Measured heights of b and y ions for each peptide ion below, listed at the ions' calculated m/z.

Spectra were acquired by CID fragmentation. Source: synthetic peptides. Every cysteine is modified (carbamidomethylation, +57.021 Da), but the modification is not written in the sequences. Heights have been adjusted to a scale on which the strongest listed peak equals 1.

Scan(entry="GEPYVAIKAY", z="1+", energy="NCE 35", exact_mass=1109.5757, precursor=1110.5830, Mz=[381.2133, 447.1874, 494.2973, 546.2559, 565.3344, 617.2930, 664.4028, 730.3770, 827.4662, 858.4720, 924.5189, 929.5091, 1053.5615], h=[0.05, 0.01, 0.06, 0.08, 0.05, 0.25, 0.03, 0.48, 0.01, 0.07, 0.23, 1.00, 0.01], annotation=["y3", "b4", "y4", "b5", "y5", "b6", "y6", "b7", "y7", "b8", "y8", "b9", "y9"])

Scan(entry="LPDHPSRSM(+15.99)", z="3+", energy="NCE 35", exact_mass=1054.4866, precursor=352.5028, Mz=[166.0532, 211.1441, 232.1186, 248.6128, 253.0853, 297.1392, 324.1610, 326.1711, 365.6687, 402.2116, 423.1822, 463.2299, 471.7085, 496.2184, 593.2712, 730.3301], h=[0.01, 0.01, 0.01, 0.01, 0.01, 0.19, 0.10, 0.01, 0.03, 0.01, 0.08, 0.15, 1.00, 0.01, 0.02, 0.01], annotation=["y1", "b2", "b4++", "y4++", "y2", "y5++", "b6++", "b3", "y6++", "b7++", "y7++", "b4", "y8++", "y4", "y5", "y6"])

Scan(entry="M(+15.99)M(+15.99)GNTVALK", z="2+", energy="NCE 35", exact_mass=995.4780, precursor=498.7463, Mz=[147.1128, 260.1969, 266.1787, 295.0781, 331.2340, 352.0995, 425.2286, 430.3024, 466.1425, 531.3501, 567.1901, 645.3930, 666.2585, 702.4145, 737.2957, 849.4499, 850.3798], h=[0.08, 0.13, 0.01, 0.22, 0.33, 0.02, 0.09, 0.10, 0.06, 0.08, 0.02, 0.21, 0.07, 1.00, 0.11, 0.08, 0.14], annotation=["y1", "y2", "y5++", "b2", "y3", "b3", "y8++", "y4", "b4", "y5", "b5", "y6", "b6", "y7", "b7", "y8", "b8"])

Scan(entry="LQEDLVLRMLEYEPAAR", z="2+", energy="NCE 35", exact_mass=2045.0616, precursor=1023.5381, Mz=[317.1932, 371.1925, 414.2459, 484.2822, 486.2195, 540.2631, 543.2885, 599.3035, 606.3445, 618.3137, 674.8557, 698.3719, 706.3519, 724.3900, 752.3974, 780.9319, 811.4560, 835.3945, 838.4454, 865.4451, 902.9667, 936.4822, 948.4785, 967.5571, 1079.5190, 1098.5975, 1211.6816, 1235.6201, 1340.7242, 1348.7042, 1447.7726, 1503.7876, 1560.8567, 1632.8302, 1675.8835, 1729.8829, 1800.9200, 1804.9261, 1871.9572], h=[0.01, 0.01, 0.35, 0.01, 0.01, 0.01, 0.02, 0.01, 0.01, 0.01, 0.01, 0.02, 0.30, 0.02, 0.01, 1.00, 0.01, 0.06, 0.29, 0.01, 0.03, 0.01, 0.07, 0.07, 0.18, 0.02, 0.06, 0.01, 0.29, 0.01, 0.01, 0.05, 0.01, 0.43, 0.01, 0.01, 0.01, 0.01, 0.07], annotation=["y3", "b3", "y4", "b8++", "b4", "y9++", "y5", "b5", "b10++", "y10++", "y11++", "b6", "y6", "y12++", "b12++", "y13++", "b7", "y7", "y14++", "b14++", "y15++", "b16++", "y8", "b8", "y9", "b9", "b10", "y10", "b11", "y11", "y12", "b12", "y13", "b13", "y14", "b14", "b15", "y15", "b16"])

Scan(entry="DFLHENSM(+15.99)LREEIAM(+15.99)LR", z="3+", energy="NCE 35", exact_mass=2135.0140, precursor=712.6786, Mz=[218.1228, 257.1264, 263.1026, 288.2030, 310.1834, 374.7047, 376.1867, 435.2384, 439.2260, 495.7029, 506.2755, 513.2456, 517.2766, 552.2449, 573.8186, 619.3596, 630.2955, 642.2882, 647.3363, 690.8524, 694.8168, 747.8738, 748.4022, 756.3311, 759.3381, 812.3951, 843.3632, 851.3987, 877.4448, 880.9246, 924.9164, 937.4666, 981.4584, 990.3986, 1011.0008, 1033.5459, 1103.4827, 1146.6300, 1259.5837, 1293.6654, 1760.8418], h=[0.02, 0.01, 0.10, 0.01, 0.02, 0.06, 0.04, 0.03, 0.01, 0.02, 0.05, 0.17, 0.07, 0.04, 0.11, 0.22, 0.10, 0.21, 0.20, 0.65, 0.88, 0.52, 0.52, 0.07, 0.14, 0.69, 0.10, 0.10, 0.06, 1.00, 0.06, 0.28, 0.23, 0.04, 0.05, 0.02, 0.03, 0.01, 0.02, 0.01, 0.01], annotation=["y3++", "b4++", "b2", "y2", "y5++", "y6++", "b3", "y3", "y7++", "b8++", "y4", "b4", "y8++", "b9++", "y9++", "y5", "b10++", "b5", "y10++", "y11++", "b11++", "y12++", "y6", "b6", "b12++", "y13++", "b7", "b14++", "y7", "y14++", "b15++", "y15++", "b16++", "b8", "y16++", "y8", "b9", "y9", "b10", "y10", "y14"])

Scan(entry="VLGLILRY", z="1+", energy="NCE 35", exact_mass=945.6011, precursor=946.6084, Mz=[270.1812, 338.1823, 383.2653, 451.2664, 496.3493, 564.3504, 609.4334, 677.4344, 734.4559, 765.5345, 847.5400], h=[0.07, 0.12, 0.37, 0.20, 0.33, 0.12, 0.15, 0.04, 0.11, 1.00, 0.03], annotation=["b3", "y2", "b4", "y3", "b5", "y4", "b6", "y5", "y6", "b7", "y7"])

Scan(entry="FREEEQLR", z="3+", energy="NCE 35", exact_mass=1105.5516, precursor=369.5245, Mz=[144.6051, 152.5920, 175.1190, 208.6344, 217.1133, 273.1557, 281.6346, 288.2030, 304.1768, 337.6770, 346.1559, 402.1983, 410.1852, 416.2616, 433.2194, 466.7273, 480.2489, 545.3042, 562.2620, 674.3468, 691.3046, 803.3893, 819.3632], h=[0.01, 0.01, 0.19, 0.07, 0.03, 0.08, 0.28, 0.74, 0.14, 0.28, 1.00, 0.12, 0.27, 0.83, 0.07, 0.05, 0.13, 0.15, 0.19, 0.01, 0.09, 0.01, 0.02], annotation=["y2++", "b2++", "y1", "y3++", "b3++", "y4++", "b4++", "y2", "b2", "y5++", "b5++", "y6++", "b6++", "y3", "b3", "b7++", "y7++", "y4", "b4", "y5", "b5", "y6", "b6"])

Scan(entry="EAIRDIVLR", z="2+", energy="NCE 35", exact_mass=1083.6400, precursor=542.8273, Mz=[175.1190, 201.0870, 288.2030, 293.1532, 308.1949, 314.1711, 349.6952, 386.2454, 387.2714, 399.2294, 442.7874, 470.2722, 478.3060, 500.3555, 585.2991, 615.3824, 698.3832, 771.4835, 797.4516, 884.5676, 910.5356, 955.6047], h=[0.23, 0.03, 0.10, 0.01, 0.01, 0.01, 0.01, 0.03, 0.14, 0.01, 0.06, 0.12, 1.00, 0.73, 0.54, 0.33, 0.09, 0.01, 0.31, 0.01, 0.45, 0.01], annotation=["y1", "b2", "y2", "b5++", "y5++", "b3", "b6++", "y6++", "y3", "b7++", "y7++", "b4", "y8++", "y4", "b5", "y5", "b6", "y6", "b7", "y7", "b8", "y8"])

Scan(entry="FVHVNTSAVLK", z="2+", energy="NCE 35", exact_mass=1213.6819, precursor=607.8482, Mz=[247.1441, 259.1708, 260.1969, 299.1608, 359.2653, 384.2030, 393.2007, 416.2504, 428.7192, 430.3024, 478.2534, 483.2714, 484.7798, 517.3344, 534.3140, 534.7955, 597.3143, 618.3821, 698.3621, 732.4250, 785.3940, 831.4935, 856.4312, 955.4996, 968.5524, 1067.6207, 1068.5836], h=[0.01, 0.01, 0.02, 0.01, 0.02, 0.18, 0.01, 0.01, 0.02, 0.02, 0.01, 0.08, 1.00, 0.03, 0.06, 0.06, 0.03, 0.03, 0.02, 0.31, 0.01, 0.27, 0.03, 0.09, 0.10, 0.01, 0.05], annotation=["b2", "y5++", "y2", "b5++", "y3", "b3", "b7++", "y8++", "b8++", "y4", "b9++", "b4", "y9++", "y5", "y10++", "b10++", "b5", "y6", "b6", "y7", "b7", "y8", "b8", "b9", "y9", "y10", "b10"])

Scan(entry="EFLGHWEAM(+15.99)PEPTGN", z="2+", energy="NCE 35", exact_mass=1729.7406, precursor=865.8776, Mz=[277.1183, 291.1299, 388.1827, 390.2024, 447.2238, 517.2253, 559.2422, 584.2827, 614.2780, 642.7693, 671.2800, 672.2899, 720.8163, 727.8221, 761.3134, 770.3621, 771.3401, 799.8508, 801.3563, 832.3505, 899.4046, 961.3931, 970.4418, 1117.4772, 1147.4724, 1214.5299, 1284.5314, 1341.5529, 1343.5725, 1440.6252, 1454.6368, 1541.6730, 1598.6945], h=[0.01, 0.01, 0.49, 0.01, 0.01, 0.01, 0.01, 0.03, 0.89, 0.01, 0.02, 0.02, 0.01, 0.05, 0.24, 0.04, 0.20, 0.22, 0.02, 0.13, 0.14, 0.02, 0.25, 1.00, 0.03, 0.02, 0.01, 0.04, 0.64, 0.01, 0.01, 0.01, 0.01], annotation=["b2", "y3", "y4", "b3", "b4", "y5", "b9++", "b5", "y6", "y11++", "y12++", "b11++", "b12++", "y13++", "y7", "b6", "b13++", "b14++", "y14++", "y8", "b7", "y9", "b8", "b9", "y10", "b10", "y11", "y12", "b11", "b12", "y13", "b13", "b14"])

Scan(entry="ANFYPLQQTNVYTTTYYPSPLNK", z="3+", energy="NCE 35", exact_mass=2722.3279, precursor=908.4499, Mz=[261.1557, 328.1923, 333.1557, 374.2398, 471.2926, 491.2556, 496.2191, 558.3246, 592.3033, 593.2719, 655.3774, 706.3559, 724.3588, 818.4407, 830.9145, 834.4145, 945.4677, 962.4730, 981.5040, 1009.4969, 1063.5208, 1066.0389, 1082.5516, 1114.5653, 1177.5636, 1183.5994, 1269.6312, 1276.6321, 1284.6471, 1326.6527, 1439.6954, 1447.7103, 1540.7430, 1546.7788, 1641.7908, 1660.8217, 1742.8384, 1761.8694, 1889.9280, 1905.9017], h=[0.01, 0.02, 0.07, 0.02, 0.16, 0.03, 0.15, 0.10, 0.04, 0.05, 0.75, 0.10, 0.10, 1.00, 0.23, 0.18, 0.31, 0.11, 0.41, 0.26, 0.07, 0.19, 0.14, 0.45, 0.21, 0.11, 0.05, 0.18, 0.05, 0.01, 0.08, 0.02, 0.01, 0.01, 0.01, 0.03, 0.01, 0.01, 0.01, 0.01], annotation=["y2", "y6++", "b3", "y3", "y4", "y8++", "b4", "y5", "y10++", "b5", "y6", "b6", "y12++", "y7", "y14++", "b7", "y16++", "b8", "y8", "y17++", "b9", "y18++", "y9", "y19++", "b10", "y10", "y21++", "b11", "y11", "y22++", "b12", "y12", "b13", "y13", "b14", "y14", "b15", "y15", "y16", "b16"])